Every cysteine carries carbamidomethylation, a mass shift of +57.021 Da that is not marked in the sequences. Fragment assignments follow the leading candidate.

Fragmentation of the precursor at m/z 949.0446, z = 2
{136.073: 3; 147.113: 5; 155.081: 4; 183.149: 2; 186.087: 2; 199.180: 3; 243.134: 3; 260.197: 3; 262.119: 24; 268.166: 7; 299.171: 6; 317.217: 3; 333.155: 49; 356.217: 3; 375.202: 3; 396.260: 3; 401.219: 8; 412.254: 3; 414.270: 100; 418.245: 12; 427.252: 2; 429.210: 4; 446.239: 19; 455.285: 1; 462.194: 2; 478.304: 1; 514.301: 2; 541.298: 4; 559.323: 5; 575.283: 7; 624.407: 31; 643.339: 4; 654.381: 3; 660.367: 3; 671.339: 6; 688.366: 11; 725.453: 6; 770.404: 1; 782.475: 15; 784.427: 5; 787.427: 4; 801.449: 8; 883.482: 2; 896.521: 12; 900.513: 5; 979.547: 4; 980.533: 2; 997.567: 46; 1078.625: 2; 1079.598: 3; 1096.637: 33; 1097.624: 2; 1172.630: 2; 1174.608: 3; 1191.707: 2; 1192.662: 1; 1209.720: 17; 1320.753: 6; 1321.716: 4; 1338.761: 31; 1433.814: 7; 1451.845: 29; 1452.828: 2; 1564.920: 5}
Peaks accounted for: [(147.113, "y1"), (155.081, "int PG"), (186.087, "int NA"), (243.134, "int IE"), (260.197, "y2"), (262.119, "b2"), (268.166, "int IPG"), (299.171, "int NAI"), (317.217, "y3"), (333.155, "b3"), (356.217, "int IIE"), (396.260, "y4-18"), (412.254, "int NAII"), (414.270, "y4"), (418.245, "a4"), (427.252, "int AIIE"), (429.210, "b4-17"), (446.239, "b4"), (455.285, "int IELV"), (478.304, "int PIPGI"), (559.323, "b5"), (624.407, "y6"), (660.367, "a6"), (671.339, "b6-17"), (688.366, "b6"), (725.453, "y7"), (782.475, "y8"), (784.427, "b7-17"), (801.449, "b7"), (896.521, "y9"), (900.513, "b8"), (979.547, "y10-18"), (980.533, "y10-17"), (997.567, "y10"), (1078.625, "y11-18"), (1079.598, "y11-17"), (1096.637, "y11"), (1172.630, "b11"), (1191.707, "y12-18"), (1209.720, "y12"), (1320.753, "y13-18"), (1338.761, "y13"), (1451.845, "y14"), (1564.920, "y15")]
Putative peptide: FNAIIELVTNGTPIPGIK (confident)
From protein: Uncharacterized protein (SMACR_02451, A0A8S8ZND1)
Location: 165-182
Species: Sordaria macrospora
Measured neutral mass: 1896.075 Da
Order not fixed by the main ion series: F1-N2, P13-I14

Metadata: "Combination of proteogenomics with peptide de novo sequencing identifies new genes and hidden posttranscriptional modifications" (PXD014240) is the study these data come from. In terms of species, the sample is from Sordaria macrospora. Mycelium ground in liquid nitrogen, buffer extraction, ethanol precipitation, trypsin or GluC digestion; fractionated peptides on Ultimate 3000 nanoLC with Q Exactive HF, or unfractionated on Orbitrap Fusion Lumos for label-free quantification and PRM; PEAKS searches. Sample conditions: strain: R19027 (wild type); genotype: wild type; genome: PRJNA391581; material: mycelium; time: 7 days; medium: BMM liquid medium; method: trypsin digestion, pH 8. Proteolysis was carried out with trypsin.